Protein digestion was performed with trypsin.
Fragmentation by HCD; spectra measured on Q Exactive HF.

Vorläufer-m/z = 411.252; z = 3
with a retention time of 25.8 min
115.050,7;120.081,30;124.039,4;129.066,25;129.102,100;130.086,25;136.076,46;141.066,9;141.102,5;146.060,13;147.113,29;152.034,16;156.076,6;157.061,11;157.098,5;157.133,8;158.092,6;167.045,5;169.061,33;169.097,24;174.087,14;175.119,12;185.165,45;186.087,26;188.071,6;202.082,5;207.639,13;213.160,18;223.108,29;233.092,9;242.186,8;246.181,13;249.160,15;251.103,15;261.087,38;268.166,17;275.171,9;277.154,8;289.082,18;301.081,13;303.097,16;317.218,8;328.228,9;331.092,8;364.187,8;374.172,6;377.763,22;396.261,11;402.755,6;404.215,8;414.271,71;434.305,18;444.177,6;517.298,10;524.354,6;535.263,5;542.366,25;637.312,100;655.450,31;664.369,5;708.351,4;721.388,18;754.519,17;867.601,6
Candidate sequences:
* NSYLVIKPAVK - near certain
Theoretical neutral mass: 1230.7336 Da
Intensity explained: 42%
Bond coverage: 9 of 10
Neutral mass: 1230.734 Da
Order not shown by the fragments: N1-S2
Ion assignments: 147.11 = y(1), 246.18 = y(2), 317.22 = y(3), 414.27 = y(4), 207.64 = y(4)++, 542.37 = y(5), 655.45 = y(6), 328.23 = y(6)++, 754.52 = y(7), 377.76 = y(7)++, 867.60 = y(8), 434.31 = y(8)++, 202.08 = b(2), 129.10 = y(1)-H2O, 130.09 = y(1)-NH3, 396.26 = y(4)-H2O, 174.09 = a(2), 268.17 = int. PAV, 364.19 = int. SYL, 136.08 = imm(Y)